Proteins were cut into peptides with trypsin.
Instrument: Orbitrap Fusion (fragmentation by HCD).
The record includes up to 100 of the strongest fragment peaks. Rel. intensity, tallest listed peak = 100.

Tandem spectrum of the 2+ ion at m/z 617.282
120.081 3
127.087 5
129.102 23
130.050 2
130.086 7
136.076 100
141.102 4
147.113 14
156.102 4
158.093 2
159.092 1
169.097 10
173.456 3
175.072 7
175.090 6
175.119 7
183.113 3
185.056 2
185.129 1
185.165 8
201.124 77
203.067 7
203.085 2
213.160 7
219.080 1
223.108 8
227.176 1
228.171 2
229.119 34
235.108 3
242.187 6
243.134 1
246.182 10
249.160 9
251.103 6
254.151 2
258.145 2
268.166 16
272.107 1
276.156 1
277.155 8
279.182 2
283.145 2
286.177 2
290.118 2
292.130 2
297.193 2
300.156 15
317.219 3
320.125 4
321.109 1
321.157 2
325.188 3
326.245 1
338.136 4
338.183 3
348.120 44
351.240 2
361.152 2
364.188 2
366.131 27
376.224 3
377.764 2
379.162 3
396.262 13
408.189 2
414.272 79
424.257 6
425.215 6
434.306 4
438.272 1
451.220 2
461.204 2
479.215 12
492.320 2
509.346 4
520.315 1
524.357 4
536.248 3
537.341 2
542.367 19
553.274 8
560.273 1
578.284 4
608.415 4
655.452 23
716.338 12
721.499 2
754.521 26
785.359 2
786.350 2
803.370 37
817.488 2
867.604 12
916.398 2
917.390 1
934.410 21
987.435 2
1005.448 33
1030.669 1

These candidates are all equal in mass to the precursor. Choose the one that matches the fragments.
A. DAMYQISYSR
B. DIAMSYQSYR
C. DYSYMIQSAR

Candidate B.

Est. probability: 99%
Ions assigned: 136.076 (imm(Y)), 158.093 (y1-NH3), 175.090 (AM-CO internal), 175.119 (y1), 185.129 (IA internal), 201.124 (a2), 203.085 (AM internal), 219.080 (MS internal), 223.108 (SY-CO internal), 229.119 (b2), 251.103 (SY internal), 272.107 (AMS-H2O internal), 290.118 (AMS internal), 292.130 (YQ internal), 300.156 (b3), 321.157 (y2-NH3), 338.183 (y2), 361.152 (SYQ-H2O internal), 379.162 (SYQ internal), 408.189 (y3-NH3), 425.215 (y3), 536.248 (y4-NH3), 553.274 (y4), 716.338 (y5), 785.359 (y6-H2O), 786.350 (y6-NH3), 803.370 (y6), 916.398 (y7-H2O), 917.390 (y7-NH3), 934.410 (y7), 987.435 (y8-H2O), 1005.448 (y8)